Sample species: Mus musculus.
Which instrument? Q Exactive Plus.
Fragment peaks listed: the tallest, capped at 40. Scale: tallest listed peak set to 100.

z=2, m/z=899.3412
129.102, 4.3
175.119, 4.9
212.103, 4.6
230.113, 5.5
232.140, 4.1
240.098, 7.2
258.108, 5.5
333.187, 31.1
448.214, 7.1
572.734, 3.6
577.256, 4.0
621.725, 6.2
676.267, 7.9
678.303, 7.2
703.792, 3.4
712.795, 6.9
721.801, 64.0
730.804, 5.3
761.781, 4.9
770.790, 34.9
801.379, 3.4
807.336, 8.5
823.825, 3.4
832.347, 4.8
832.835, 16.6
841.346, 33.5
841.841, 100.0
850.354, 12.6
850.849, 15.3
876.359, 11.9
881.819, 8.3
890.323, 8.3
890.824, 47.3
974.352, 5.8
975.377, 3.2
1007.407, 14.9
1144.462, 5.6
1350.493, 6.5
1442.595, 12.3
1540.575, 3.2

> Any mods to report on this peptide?
Yes, it is modified: phosphorylation on S9.

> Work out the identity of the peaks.
175.119	y1
232.140	y2
333.187	y3
448.214	y4
577.256	y5
678.303	y6
974.352	y8
621.725	y10++
1540.575	y14
770.790	y14++
258.108	b2
876.359	y8-H3PO4
1007.407	y9-H3PO4
1144.462	y10-H3PO4
572.734	y10-H3PO4++
1442.595	y14-H3PO4
721.801	y14-H3PO4++
761.781	y14-H2O++
240.098	b2-H2O
676.267	b7-NH3
230.113	a2
850.354	precursor-H3PO4++
890.824	precursor-NH3++
212.103	int. PGG
850.849	precursor-H3PO4++ isotope

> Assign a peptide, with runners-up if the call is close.
QEPGGSHMS(+79.97)ETEDTGR
Reliability: almost certain, 99%
Other possibilities: none

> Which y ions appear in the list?
y1, y2, y3, y4, y5, y6, y8, y10 and y14.

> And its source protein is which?
G patch domain-containing protein 8 (Gpatch8, A2A6A1), residues 640 to 655.